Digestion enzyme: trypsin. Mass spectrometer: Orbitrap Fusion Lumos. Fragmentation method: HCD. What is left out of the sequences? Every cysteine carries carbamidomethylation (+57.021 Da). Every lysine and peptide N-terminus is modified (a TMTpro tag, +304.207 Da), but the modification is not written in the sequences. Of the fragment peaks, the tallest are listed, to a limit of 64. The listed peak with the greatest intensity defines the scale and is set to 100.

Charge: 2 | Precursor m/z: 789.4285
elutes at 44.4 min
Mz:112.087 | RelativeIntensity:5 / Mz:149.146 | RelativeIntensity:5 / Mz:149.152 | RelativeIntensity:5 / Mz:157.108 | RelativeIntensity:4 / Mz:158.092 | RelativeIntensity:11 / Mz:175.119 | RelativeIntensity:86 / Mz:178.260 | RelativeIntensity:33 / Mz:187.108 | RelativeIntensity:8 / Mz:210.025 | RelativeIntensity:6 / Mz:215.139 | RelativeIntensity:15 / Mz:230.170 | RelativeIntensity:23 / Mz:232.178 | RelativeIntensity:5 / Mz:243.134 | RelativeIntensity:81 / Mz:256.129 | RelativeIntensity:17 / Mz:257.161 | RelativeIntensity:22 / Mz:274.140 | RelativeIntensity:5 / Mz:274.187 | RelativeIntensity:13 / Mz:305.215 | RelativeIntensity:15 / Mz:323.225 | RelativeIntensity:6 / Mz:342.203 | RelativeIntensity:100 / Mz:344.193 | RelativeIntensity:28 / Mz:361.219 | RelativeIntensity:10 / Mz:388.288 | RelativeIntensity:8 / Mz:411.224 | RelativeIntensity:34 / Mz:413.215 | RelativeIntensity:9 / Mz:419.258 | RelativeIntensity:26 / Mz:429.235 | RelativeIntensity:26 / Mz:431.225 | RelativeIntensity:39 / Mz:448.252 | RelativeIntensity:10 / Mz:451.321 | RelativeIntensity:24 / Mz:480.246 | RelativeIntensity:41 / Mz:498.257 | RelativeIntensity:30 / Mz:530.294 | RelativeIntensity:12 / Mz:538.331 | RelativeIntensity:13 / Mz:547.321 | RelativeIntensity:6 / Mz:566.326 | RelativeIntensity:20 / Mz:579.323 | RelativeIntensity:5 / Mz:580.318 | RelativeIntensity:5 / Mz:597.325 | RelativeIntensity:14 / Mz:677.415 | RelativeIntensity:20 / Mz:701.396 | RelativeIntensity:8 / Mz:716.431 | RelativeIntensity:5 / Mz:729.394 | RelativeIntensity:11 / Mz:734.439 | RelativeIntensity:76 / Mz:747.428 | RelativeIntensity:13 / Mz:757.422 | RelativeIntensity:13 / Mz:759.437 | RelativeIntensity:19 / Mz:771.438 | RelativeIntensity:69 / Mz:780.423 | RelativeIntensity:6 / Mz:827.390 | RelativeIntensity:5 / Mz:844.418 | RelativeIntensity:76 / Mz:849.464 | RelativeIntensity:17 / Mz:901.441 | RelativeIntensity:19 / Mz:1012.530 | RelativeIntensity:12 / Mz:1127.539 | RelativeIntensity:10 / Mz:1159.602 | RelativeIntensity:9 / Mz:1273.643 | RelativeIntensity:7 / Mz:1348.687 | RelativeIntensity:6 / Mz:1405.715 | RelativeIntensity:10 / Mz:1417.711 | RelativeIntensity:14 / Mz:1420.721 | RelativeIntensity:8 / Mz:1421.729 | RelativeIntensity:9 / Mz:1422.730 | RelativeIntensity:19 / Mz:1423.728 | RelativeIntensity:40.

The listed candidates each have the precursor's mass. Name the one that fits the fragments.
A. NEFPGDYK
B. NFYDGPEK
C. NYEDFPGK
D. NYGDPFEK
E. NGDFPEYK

Chosen: B (NFYDGPEK).

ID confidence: confident, 99%
Ion assignments:
mz,ion
734.439,y4
844.418,b4
498.257,y6-17^2
419.258,b1
451.321,y1
677.415,y3
566.326,b2
901.441,b5
849.464,y5
305.215,whole tag
538.331,a2
1012.530,y6
729.394,b3
1127.539,b7
1159.602,y7
701.396,a3
780.423,parent-18^2
827.390,b4-17
716.431,y4-18